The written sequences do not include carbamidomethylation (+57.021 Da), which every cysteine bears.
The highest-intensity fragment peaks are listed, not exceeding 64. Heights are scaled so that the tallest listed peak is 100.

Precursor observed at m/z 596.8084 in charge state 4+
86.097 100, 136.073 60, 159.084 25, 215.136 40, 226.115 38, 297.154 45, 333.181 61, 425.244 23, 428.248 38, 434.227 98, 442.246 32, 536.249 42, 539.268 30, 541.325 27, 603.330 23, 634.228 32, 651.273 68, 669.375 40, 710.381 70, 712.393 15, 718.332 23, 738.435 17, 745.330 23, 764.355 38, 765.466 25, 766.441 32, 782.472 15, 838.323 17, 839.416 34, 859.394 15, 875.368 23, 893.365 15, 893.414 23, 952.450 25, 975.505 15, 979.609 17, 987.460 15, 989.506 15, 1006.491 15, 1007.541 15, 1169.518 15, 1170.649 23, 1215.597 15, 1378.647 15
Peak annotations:
ion	m/z
imm. L/I	86.097
imm. Y	136.073
b(3)-H2O	297.154
y(3)	333.181
b(4)	428.248
y(4)	434.227
int(PQYF)	536.249
b(5)	541.325
int(PQYFD)	651.273
b(6)	669.375
y(6)	710.381
int(PQYFDL)	764.355
b(7)-NH3	765.466
b(7)	782.472
y(7)	839.416
b(10)	1170.649
Best match: VTNLLQLPQYFDLEIYTTGR (confidence 90%)
Mods: none
Calculated monoisotopic mass: 2383.2424 Da
Mass error: -15.9 ppm
Explained intensity: 56%
Bonds covered: 9 of 19
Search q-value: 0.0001
From protein: Cohesin subunit SA-2 (STAG2, Q8N3U4)
Position in protein: 585-604
Organism: Homo sapiens
Observed mass: 2383.204 Da
Order not fixed by the main ion series: V1-L4, P8-Y10, F11-L13, I15-Y16, T18-R20

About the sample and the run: The sample originates from Homo sapiens. Sample details: strain: 201B7 induced pluripotent stem cell line (passage 32); material: cell lysate tryptic digest. The proteins underwent trypsin digestion. MS used: TripleTOF 5600.